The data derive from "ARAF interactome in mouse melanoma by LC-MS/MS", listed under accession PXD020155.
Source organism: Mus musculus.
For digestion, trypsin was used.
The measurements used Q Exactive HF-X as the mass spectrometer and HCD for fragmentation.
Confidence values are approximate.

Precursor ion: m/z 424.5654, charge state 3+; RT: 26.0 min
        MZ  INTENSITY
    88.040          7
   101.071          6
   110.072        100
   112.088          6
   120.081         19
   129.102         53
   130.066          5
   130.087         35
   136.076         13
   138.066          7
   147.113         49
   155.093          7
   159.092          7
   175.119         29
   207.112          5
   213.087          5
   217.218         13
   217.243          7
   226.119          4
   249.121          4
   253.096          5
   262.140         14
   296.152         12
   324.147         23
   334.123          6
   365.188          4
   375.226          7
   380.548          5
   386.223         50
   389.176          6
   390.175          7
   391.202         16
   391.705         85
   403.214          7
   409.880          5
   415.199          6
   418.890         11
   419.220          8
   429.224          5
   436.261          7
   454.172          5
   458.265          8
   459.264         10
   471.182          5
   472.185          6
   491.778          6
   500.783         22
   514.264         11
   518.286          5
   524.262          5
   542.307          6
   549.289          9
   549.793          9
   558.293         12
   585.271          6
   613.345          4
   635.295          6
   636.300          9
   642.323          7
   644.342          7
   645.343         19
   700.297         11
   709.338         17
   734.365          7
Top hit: DRELQALRDR [0.90]
Modifications: none
Precursor error: +0.1 ppm
Explained intensity: 23%
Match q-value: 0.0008
From protein: Kinesin-like protein KIF1C (Kif1c, O35071)
Protein positions: 854-863
Protein's organism: Mus musculus
Peak identities: a1 at 88.04 | Q immonium at 101.07 | R-NH3 immonium at 112.09 | y1 at 175.12 | b4-NH3++ at 249.12 | y9+++ at 386.22 | precursor-NH3+++ at 418.89 | y3-NH3 at 429.22 | y7++ at 436.26 | b8++ at 491.78 | y8++ at 500.78 | b4 at 514.26 | y4-NH3 at 542.31 | b9++ at 549.29 | b9++ iso1 at 549.79 | y5-NH3 at 613.35 | b5 at 642.32